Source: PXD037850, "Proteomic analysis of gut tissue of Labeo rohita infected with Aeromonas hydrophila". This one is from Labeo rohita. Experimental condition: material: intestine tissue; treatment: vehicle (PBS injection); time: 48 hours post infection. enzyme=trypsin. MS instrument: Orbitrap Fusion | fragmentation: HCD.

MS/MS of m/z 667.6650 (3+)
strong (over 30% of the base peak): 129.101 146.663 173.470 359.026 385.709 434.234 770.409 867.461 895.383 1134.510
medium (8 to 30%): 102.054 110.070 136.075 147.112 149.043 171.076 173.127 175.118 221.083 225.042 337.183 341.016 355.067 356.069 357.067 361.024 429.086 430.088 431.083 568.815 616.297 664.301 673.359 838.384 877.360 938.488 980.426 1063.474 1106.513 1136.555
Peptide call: [+57.0215]-GRETYSSGPAAPPPISGGSR (prob. 0.20); else GRE[+57.0215]TYSSGPAAPPPISGGSR (prob. 0.10); else anything else (prob. 0.70)
The doubt is over which residue is modified.
Peak identities, assuming the first:
- immonium E, 102.054
- immonium Y, 136.075
- y1, 175.118
- y7 2+, 337.183
- y8 2+, 385.709
- y9 2+, 434.234
- b5, 664.301
- y7, 673.359
- y8, 770.409
- y9, 867.461
- b8, 895.383
- b10, 1063.474
- a11, 1106.513
- b11, 1134.510